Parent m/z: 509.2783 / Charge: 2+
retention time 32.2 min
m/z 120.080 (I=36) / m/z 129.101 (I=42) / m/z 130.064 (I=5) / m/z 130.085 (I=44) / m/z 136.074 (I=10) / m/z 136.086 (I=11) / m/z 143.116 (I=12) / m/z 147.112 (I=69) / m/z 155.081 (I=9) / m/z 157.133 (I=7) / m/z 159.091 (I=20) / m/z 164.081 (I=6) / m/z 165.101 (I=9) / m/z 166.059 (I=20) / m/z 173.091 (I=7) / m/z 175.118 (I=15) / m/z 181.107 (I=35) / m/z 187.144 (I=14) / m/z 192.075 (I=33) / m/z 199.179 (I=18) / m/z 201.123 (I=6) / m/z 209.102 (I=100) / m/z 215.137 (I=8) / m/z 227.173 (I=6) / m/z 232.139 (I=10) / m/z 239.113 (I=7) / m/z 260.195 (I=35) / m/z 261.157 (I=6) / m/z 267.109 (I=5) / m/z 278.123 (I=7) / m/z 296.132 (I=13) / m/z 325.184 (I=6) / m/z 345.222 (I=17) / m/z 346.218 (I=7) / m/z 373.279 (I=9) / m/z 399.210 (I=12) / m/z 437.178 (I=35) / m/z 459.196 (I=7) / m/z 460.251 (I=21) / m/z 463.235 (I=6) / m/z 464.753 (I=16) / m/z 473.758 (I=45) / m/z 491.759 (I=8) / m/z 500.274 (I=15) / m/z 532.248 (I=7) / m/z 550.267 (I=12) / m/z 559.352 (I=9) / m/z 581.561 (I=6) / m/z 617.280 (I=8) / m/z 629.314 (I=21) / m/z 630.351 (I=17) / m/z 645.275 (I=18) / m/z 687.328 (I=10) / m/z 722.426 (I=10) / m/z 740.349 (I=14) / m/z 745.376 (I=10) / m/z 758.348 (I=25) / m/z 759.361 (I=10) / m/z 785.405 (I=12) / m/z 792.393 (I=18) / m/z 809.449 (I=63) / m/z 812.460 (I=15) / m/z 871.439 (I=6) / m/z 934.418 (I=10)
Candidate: AHSYWLLK, 99%
Molecular formula: C50H72N12O11
Precursor error: -2.3 ppm
Bond coverage: 7 of 7
Protein match: Bromodomain-containing protein 1 (BRD1, O95696)
Observed mass: 1016.542 Da
Ion assignments: y1 (147.11); y2 (260.20); y3 (373.28); y4 (559.35); y5 (722.43); y6 (809.45); y7++ (473.76); b2 (209.10); b3 (296.13); b4 (459.20); b5 (645.28); b6 (758.35); b7 (871.44); y1-H2O (129.10); y1-NH3 (130.09); y7-H2O++ (464.75); b3-H2O (278.12); b6-H2O (740.35); a2 (181.11); a5 (617.28); precursor-H2O++ (500.27); int LL-CO (199.18); int LL (227.17); int SYW (437.18); int SYWL (550.27); immonium Y (136.07); immonium W (159.09)

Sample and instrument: Digest: trypsin. Acquisition: HCD on Orbitrap Exploris 480.